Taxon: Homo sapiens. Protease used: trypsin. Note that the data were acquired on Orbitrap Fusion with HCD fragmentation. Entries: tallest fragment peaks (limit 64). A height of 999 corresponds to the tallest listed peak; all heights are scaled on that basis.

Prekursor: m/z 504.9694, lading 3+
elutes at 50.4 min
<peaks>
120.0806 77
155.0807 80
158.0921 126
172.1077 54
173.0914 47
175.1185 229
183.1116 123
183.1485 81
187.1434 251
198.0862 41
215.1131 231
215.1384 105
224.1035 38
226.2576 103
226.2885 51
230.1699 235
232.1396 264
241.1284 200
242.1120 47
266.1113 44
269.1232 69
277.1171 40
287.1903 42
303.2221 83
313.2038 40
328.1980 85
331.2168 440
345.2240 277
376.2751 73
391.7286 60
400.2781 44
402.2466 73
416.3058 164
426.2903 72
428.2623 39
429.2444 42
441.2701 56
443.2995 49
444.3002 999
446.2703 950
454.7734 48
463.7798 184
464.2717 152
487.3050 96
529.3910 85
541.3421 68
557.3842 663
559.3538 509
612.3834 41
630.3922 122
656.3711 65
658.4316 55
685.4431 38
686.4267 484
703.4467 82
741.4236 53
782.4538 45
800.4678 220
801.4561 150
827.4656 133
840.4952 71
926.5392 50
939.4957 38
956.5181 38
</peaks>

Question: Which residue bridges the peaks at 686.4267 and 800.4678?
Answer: Peak-to-peak difference 114.0411; matches asparagine (N), residue mass 114.0429.

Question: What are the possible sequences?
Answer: (tmt)-TLLENT(-h2o)AITIGR, probability 90%

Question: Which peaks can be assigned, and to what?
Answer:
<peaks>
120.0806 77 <none>
155.0807 80 <T(-h2o)A internal>
158.0921 126 <y1-NH3>
172.1077 54 <none>
173.0914 47 <none>
175.1185 229 <y1>
183.1116 123 <none>
183.1485 81 <none>
187.1434 251 <IT-CO internal>
198.0862 41 <NT(-h2o) internal>
215.1131 231 <y2-NH3>
215.1384 105 <IT internal>
224.1035 38 <none>
226.2576 103 <none>
226.2885 51 <none>
230.1699 235 <tag ion>
232.1396 264 <y2>
241.1284 200 <none>
242.1120 47 <none>
266.1113 44 <none>
269.1232 69 <NT(-h2o)A internal>
277.1171 40 <none>
287.1903 42 <none>
303.2221 83 <a1>
313.2038 40 <none>
328.1980 85 <y3-NH3>
331.2168 440 <b1>
345.2240 277 <y3>
376.2751 73 <none>
391.7286 60 <none>
400.2781 44 <none>
402.2466 73 <none>
416.3058 164 <a2>
426.2903 72 <b2-H2O>
428.2623 39 <y4-H2O>
429.2444 42 <y4-NH3>
441.2701 56 <none>
443.2995 49 <none>
444.3002 999 <b2>
446.2703 950 <y4>
454.7734 48 <none>
463.7798 184 <none>
464.2717 152 <none>
487.3050 96 <none>
529.3910 85 <a3>
541.3421 68 <y5-H2O>
557.3842 663 <b3>
559.3538 509 <y5>
612.3834 41 <y6-H2O>
630.3922 122 <y6>
656.3711 65 <none>
658.4316 55 <a4>
685.4431 38 <none>
686.4267 484 <b4>
703.4467 82 <none>
741.4236 53 <none>
782.4538 45 <b5-H2O>
800.4678 220 <b5>
801.4561 150 <none>
827.4656 133 <y8>
840.4952 71 <none>
926.5392 50 <none>
939.4957 38 <none>
956.5181 38 <y9>
</peaks>

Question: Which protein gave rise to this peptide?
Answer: Transportin-1 (TNPO1, Q92973), residues 774 to 785.

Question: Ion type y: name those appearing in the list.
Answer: y1, y2, y3, y4, y5, y6, y8 and y9.

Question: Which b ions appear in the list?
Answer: b1, b2, b3, b4 and b5.